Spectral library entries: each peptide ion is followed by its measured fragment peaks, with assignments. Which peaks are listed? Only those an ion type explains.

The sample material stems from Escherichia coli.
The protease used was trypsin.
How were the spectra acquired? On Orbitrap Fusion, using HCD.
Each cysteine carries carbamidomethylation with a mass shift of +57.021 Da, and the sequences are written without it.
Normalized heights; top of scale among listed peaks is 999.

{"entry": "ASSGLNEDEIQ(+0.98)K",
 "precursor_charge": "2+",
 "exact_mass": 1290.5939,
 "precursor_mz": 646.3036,
 "mz": [129.102, 130.086, 131.081, 147.112, 159.076, 228.097, 258.144, 276.155, 285.119, 303.130, 388.218, 389.239, 416.213, 518.280, 558.265, 567.268, 633.308, 762.351, 876.393, 989.474, 1046.499, 1133.529],
 "i": [445, 132, 295, 421, 417, 369, 313, 287, 242, 134, 230, 112, 119, 120, 126, 127, 250, 275, 999, 218, 382, 323],
 "ann": ["y1-H2O", "y1-NH3", "a2", "y1", "b2", "b3-H2O", "y2-H2O", "y2", "b4-H2O", "b4", "a5", "y3", "b5", "y4", "y10-H2O 2+", "y10 2+", "y5", "y6", "y7", "y8", "y9", "y10"]}
Probability correct: 0.99

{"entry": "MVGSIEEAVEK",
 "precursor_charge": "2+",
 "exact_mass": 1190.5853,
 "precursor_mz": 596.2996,
 "mz": [129.102, 143.118, 147.112, 171.113, 173.128, 201.123, 203.121, 231.116, 288.137, 352.673, 704.341, 961.480, 1060.548],
 "i": [104, 109, 74, 135, 70, 58, 999, 264, 53, 70, 270, 573, 77],
 "ann": ["y1-H2O", "AV-CO internal", "y1", "AV internal", "SI-CO internal", "SI internal", "a2", "b2", "b3", "y6 2+", "y6", "y9", "y10"]}
Probability correct: 0.99